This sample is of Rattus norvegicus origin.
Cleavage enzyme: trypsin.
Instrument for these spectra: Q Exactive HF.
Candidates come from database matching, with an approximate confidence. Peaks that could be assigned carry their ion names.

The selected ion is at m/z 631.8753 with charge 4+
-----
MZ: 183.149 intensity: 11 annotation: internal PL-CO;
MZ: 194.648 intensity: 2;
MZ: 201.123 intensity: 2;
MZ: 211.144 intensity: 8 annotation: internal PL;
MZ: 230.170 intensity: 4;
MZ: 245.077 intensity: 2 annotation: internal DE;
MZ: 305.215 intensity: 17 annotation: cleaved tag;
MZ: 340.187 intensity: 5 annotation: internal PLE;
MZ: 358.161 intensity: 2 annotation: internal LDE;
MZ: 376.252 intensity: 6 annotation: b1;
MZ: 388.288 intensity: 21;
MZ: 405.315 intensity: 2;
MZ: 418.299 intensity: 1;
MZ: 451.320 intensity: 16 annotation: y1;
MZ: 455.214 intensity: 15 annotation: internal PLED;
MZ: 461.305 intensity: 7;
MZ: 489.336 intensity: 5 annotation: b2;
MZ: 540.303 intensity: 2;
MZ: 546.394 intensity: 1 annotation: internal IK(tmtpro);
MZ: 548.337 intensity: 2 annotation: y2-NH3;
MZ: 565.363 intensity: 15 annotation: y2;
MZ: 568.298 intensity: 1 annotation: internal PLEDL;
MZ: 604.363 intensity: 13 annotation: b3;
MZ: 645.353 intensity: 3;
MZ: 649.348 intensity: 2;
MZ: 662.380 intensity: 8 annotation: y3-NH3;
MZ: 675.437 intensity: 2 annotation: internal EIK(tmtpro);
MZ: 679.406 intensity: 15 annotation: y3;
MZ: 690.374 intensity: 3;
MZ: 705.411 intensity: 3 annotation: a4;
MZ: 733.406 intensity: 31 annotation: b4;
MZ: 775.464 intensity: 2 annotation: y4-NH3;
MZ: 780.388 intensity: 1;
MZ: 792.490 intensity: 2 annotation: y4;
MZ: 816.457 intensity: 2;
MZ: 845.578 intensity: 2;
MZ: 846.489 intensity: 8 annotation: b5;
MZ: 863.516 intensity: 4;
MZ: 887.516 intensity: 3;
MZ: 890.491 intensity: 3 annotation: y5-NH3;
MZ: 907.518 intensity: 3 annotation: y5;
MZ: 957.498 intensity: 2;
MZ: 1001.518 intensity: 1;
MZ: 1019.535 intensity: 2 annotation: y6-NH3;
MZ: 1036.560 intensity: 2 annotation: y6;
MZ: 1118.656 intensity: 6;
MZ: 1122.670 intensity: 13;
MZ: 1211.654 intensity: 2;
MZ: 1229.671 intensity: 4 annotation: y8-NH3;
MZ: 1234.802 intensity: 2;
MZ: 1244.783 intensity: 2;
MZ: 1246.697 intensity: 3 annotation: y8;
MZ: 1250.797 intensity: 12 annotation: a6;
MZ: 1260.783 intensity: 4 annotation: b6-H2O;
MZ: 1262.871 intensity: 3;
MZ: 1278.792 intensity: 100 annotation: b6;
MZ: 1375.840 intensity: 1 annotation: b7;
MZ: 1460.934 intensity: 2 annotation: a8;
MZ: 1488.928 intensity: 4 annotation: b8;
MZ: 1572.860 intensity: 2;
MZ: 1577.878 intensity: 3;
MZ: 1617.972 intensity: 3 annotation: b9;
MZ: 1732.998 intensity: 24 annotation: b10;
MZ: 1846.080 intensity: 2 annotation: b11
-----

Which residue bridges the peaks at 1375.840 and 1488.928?
Taking the difference yields 113.088, in agreement with leucine or isoleucine (L/I), residue mass 113.084.

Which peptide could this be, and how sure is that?
(tmtpro)-ALDEIK(tmtpro)PLEDLNNK(tmtpro)
Assignment confidence: confident, 99%